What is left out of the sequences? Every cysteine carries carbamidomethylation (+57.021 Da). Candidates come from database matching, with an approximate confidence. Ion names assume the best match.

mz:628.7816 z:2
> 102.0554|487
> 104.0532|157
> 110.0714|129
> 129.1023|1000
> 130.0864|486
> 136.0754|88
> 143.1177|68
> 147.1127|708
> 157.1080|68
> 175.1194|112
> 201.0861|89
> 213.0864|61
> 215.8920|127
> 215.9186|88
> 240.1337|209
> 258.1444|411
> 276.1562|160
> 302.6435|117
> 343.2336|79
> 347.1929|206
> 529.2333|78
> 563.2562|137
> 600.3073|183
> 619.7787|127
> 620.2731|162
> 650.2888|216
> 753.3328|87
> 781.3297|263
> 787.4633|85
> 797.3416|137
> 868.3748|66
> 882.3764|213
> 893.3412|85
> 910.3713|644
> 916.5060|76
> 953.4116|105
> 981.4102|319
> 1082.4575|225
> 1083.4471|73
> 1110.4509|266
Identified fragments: [(147.1127, "y1"), (276.1562, "y2"), (347.1929, "y3"), (563.2562, "b4"), (650.2888, "b5"), (781.3297, "b6"), (910.3713, "b7"), (981.4102, "b8"), (1110.4509, "b9"), (129.1023, "y1-H2O"), (130.0864, "y1-NH3"), (258.1444, "y2-H2O"), (893.3412, "b7-NH3"), (753.3328, "a6"), (882.3764, "a7"), (953.4116, "a8"), (1082.4575, "a9"), (619.7787, "p-H2O^2"), (620.2731, "p-NH3^2"), (201.0861, "internal EA"), (102.0554, "immonium E"), (104.0532, "immonium M"), (136.0754, "immonium Y")]
Peptide matches:
- RNYESMEAEK: very strong, 99%
PTMs: none | Theoretical neutral mass: 1255.5503 Da | Precursor error: -1.3 ppm | Share of listed intensity explained: 79% | Bonds covered: 6 of 9 | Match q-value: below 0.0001 | Species: Echinococcus multilocularis | Order not shown by the fragments: R1-E4

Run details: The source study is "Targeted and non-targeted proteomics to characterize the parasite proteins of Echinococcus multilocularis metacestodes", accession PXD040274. The sample comes from Echinococcus multilocularis. Sample details: material: metacestode vesicle tissue; method: nanoLC C18, Q Exactive, data-dependent label-free. The enzyme used for digestion was trypsin. Note that fragmentation was by HCD.